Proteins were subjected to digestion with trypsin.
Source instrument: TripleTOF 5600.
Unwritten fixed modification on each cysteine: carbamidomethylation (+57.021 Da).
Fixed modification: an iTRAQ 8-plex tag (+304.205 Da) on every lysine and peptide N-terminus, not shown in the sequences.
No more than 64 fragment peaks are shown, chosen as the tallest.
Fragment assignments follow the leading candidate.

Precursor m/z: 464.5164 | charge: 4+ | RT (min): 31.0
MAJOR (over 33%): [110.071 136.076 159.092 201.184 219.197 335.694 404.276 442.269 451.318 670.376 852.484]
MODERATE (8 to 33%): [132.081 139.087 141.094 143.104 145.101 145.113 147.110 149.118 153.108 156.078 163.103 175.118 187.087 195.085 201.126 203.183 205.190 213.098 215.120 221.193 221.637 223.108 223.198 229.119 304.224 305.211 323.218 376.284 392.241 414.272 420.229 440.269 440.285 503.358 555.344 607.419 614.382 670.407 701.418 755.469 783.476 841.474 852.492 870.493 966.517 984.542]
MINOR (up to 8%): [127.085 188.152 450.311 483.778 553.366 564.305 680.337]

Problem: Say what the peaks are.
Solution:
110.071 → imm(H)
136.076 → imm(Y)
221.637 → b1^2+
229.119 → internal LD
305.211 → intact tag
335.694 → b3^2+
392.241 → b4^2+
414.272 → a1
442.269 → b1
451.318 → y1
483.778 → b6-H2O^2+
614.382 → y2
670.376 → b3
701.418 → y3
755.469 → a4
783.476 → b4
852.492 → b5-H2O
870.493 → b5
966.517 → b6-H2O
984.542 → b6

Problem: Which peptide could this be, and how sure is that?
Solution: HLDLSNVASYK
How sure: 99%

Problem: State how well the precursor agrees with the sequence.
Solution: The error is -5.2 ppm relative to the theoretical m/z of 464.5188.

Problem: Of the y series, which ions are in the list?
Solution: y1, y2 and y3.

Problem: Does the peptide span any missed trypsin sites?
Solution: The peptide contains none.

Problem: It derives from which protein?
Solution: Protein kinase C and casein kinase substrate in neurons 2 (PACSIN2, A0ABI7Y6R8), residues 309 to 319.